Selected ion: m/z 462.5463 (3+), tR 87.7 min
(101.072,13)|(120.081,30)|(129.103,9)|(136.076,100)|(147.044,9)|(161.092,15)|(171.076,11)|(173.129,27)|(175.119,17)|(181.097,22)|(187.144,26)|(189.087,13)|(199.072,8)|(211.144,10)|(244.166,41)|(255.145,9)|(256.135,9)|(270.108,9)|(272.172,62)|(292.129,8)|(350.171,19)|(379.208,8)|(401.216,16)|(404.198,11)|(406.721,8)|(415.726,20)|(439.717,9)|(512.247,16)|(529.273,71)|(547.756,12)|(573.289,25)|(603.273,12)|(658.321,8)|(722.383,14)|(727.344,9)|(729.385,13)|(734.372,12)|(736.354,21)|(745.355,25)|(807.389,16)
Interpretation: YQDTAAYGHFGR
Conf.: 99%
Modified residues: none | Calculated monoisotopic mass: 1384.6160 Da | Precursor error: +0.8 ppm | Explained intensity: 36% | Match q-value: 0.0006 | Neutral mass: 1384.617 Da
Peak identities:
175.119,y1
379.208,y3
573.289,y5
736.354,y6
807.389,y7
404.198,y7++
439.717,y8++
547.756,y10++
292.129,b2
603.273,y11-NH3++
101.072,imm. Q
120.081,imm. F
136.076,imm. Y

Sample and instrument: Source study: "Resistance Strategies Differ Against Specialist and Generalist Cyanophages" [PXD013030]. Sample conditions: organism: Synechococcus; treatment: cyanophage infection. Digestion was done with trypsin. Tandem mass spectra were obtained on Q Exactive by means of HCD fragmentation.